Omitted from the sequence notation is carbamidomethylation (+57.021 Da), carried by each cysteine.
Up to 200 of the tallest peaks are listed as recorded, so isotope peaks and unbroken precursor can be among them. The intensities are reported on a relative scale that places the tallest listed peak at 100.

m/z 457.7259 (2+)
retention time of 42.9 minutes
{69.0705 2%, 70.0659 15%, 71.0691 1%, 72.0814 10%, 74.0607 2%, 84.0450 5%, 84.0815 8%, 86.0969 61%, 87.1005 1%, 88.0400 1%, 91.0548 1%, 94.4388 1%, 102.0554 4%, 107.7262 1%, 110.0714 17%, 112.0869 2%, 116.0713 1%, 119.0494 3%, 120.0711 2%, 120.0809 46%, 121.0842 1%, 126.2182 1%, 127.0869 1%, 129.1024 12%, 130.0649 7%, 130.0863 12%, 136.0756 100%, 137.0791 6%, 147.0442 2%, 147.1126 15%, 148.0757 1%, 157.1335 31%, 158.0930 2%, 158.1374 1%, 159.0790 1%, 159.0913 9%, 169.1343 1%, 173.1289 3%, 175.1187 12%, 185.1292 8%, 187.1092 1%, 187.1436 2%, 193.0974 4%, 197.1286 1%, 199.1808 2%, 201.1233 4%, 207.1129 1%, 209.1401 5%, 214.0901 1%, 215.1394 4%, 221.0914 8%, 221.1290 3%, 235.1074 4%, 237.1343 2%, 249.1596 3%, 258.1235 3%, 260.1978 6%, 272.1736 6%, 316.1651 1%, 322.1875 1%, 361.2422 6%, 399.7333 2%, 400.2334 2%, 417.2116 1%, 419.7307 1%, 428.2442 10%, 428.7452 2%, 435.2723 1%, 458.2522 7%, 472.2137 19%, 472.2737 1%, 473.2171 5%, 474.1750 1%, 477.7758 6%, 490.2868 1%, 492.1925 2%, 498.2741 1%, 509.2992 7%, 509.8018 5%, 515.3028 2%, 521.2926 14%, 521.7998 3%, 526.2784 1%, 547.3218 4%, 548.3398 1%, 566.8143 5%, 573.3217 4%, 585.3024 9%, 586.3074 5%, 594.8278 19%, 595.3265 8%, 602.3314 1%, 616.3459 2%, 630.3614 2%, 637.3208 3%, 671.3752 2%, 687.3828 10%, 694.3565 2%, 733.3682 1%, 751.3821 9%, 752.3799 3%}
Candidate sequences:
1. YGM[Oxidation]WTIK (99%)
Modified residues: oxidation on M3 | Chemical formula: C43H63N9O11S | Theoretical neutral mass: 913.4368 Da | Precursor error: +0.5 ppm | Protein match: Complement C5 (C5, P01031) | Location: 196-202 | Order not fixed by the main ion series: none
Marked peaks:
| m/z | ion |
|---|---|
| 74.0607 | imm(T) |
| 84.0815 | imm(K-17) |
| 86.0969 | imm(L/I) |
| 87.1005 | imm(L/I) 13C |
| 129.1024 | y_1-18 |
| 130.0863 | y_1-17 |
| 136.0756 | imm(Y) |
| 137.0791 | imm(Y) 13C |
| 147.1126 | y_1 |
| 159.0913 | imm(W) |
| 193.0974 | a_2 |
| 221.0914 | b_2 |
| 260.1978 | y_2 |
| 361.2422 | y_3 |
| 492.1925 | int GM[Oxidation]WT |
| 547.3218 | y_4 |
| 630.3614 | y_5-64 |
| 687.3828 | y_6-64 |
| 694.3565 | y_5 |
| 733.3682 | y_6-18 |
| 751.3821 | y_6 |
| 752.3799 | y_6 13C |

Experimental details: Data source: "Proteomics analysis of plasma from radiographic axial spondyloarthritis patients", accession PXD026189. Sample: Homo sapiens. Plasma depleted of six abundant proteins (Hu6 affinity cartridge), short SDS-PAGE migration, single band excised, trypsin digestion, label-free LC-MS/MS on Q Exactive HF. Conditions of this sample: material: depleted plasma; treatment: adalimumab; clinical group: axial spondyloarthritis, non-responder. The protease used was trypsin. Acquisition instrument: Q Exactive HF.